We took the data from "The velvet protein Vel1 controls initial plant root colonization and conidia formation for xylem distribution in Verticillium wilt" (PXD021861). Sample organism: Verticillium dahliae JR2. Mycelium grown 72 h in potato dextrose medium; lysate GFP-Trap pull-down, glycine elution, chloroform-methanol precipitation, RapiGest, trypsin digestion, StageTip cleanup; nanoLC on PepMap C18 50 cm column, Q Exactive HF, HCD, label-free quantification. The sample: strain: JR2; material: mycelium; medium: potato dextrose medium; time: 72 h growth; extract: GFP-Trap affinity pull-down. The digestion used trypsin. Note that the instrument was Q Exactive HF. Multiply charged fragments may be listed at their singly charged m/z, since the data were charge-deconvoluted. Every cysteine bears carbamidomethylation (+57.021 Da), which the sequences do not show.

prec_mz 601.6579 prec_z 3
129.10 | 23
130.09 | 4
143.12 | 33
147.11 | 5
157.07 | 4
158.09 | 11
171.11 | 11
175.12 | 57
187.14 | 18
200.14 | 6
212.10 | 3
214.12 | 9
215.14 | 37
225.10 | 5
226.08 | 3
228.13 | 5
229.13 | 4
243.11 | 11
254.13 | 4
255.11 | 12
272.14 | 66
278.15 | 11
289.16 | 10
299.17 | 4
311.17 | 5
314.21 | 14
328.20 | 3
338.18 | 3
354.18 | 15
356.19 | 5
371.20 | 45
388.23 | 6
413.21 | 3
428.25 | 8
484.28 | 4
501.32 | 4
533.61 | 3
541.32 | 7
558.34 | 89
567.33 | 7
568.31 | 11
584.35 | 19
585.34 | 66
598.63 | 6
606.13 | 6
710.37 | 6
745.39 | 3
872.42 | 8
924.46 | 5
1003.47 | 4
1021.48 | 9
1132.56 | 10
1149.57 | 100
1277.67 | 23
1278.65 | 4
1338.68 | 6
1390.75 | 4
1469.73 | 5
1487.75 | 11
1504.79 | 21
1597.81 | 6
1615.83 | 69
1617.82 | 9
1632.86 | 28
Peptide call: AVQNIKPQVDRFEMK
Estimated confidence: confident
Molecular formula: C79H131N23O23S | Theoretical neutral mass: 1801.9509 Da | Precursor mass error: +0.5 ppm | Share of listed intensity explained: 42% | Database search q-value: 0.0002 | Protein match: Adenosylhomocysteinase (BJF96_g5168, A0A2J8F7L7) | Protein positions: 320-334 | Measured neutral mass: 1801.952 Da | Order not fixed by the main ion series: A1-V2, P7-Q8, V9-D10, R11-E13
Ions assigned: y(1)-H2O at 129.10, y(1)-NH3 at 130.09, a(2) at 143.12, y(1) at 147.11, b(2) at 171.11, y(2) at 278.15, b(3) at 299.17, internal QNI at 356.19, internal VDR at 371.20, b(4) at 413.21, y(5) at 710.37, y(7) at 924.46, y(9)-NH3 at 1132.56, y(9) at 1149.57, y(10) at 1277.67, y(11) at 1390.75, y(12)-NH3 at 1487.75, y(12) at 1504.79, y(13)-NH3 at 1615.83, y(13) at 1632.86